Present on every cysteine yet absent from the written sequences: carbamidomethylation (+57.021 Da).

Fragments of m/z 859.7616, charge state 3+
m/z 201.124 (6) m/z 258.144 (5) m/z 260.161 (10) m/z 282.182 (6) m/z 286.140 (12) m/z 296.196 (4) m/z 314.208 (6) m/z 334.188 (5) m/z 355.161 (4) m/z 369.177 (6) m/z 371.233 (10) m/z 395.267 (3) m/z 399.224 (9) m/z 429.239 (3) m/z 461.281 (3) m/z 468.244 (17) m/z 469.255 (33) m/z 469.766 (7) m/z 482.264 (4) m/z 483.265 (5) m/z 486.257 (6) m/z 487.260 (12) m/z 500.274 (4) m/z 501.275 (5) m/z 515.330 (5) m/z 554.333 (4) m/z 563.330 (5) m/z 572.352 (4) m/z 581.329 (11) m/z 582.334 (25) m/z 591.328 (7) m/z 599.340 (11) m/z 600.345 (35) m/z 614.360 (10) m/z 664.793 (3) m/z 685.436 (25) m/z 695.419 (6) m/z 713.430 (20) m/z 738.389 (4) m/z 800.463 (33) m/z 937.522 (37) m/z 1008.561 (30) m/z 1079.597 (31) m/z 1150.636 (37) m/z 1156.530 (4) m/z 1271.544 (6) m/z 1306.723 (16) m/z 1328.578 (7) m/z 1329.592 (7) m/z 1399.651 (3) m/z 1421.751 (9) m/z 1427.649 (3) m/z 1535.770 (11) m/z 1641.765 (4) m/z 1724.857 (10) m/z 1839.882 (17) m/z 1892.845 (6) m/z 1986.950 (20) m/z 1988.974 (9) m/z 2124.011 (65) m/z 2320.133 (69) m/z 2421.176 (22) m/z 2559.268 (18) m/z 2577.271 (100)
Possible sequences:
- GVTPVHFDSTN[+0.9840]DGVAAAHDAVNLLR	good
Formula: C111H173N33O38; Calculated monoisotopic mass: 2576.2619 Da; Precursor mass error: +0.4 ppm; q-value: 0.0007; Precursor neutral mass: 2576.263 Da; Order not shown by the fragments: G1-V2, P4-V5, S9-N11, A20-V21, N22-R25
Identified fragments:
internal VT: 201.12
b3: 258.14
internal DAV: 286.14
internal PVH: 334.19
y4: 515.33
a6: 563.33
b6: 591.33
b13^2+: 664.79
y6: 685.44
b7: 738.39
y7: 800.46
y8: 937.52
y9: 1008.56
y10: 1079.60
y11: 1150.64
b11: 1156.53
b12: 1271.54
y13: 1306.72
b13: 1328.58
b13 isotope: 1329.59
a14: 1399.65
y14: 1421.75
b14: 1427.65
y17: 1724.86
y18: 1839.88
b19: 1892.85
y19: 1986.95
y20: 2124.01
y22: 2320.13
y23: 2421.18
parent: 2577.27

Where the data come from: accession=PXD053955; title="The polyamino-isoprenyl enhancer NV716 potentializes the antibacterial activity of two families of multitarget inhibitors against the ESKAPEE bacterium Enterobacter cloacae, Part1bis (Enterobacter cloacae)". Sample species: Enterobacter cloacae. Sample details: strain: ATCC 23355; material: cell lysate; extract: streptavidin enrichment of click-labelled proteins. Digestion enzyme: trypsin. The spectra were recorded on Q Exactive Plus. Multiply charged fragments may be listed at their singly charged m/z, since the data were charge-deconvoluted.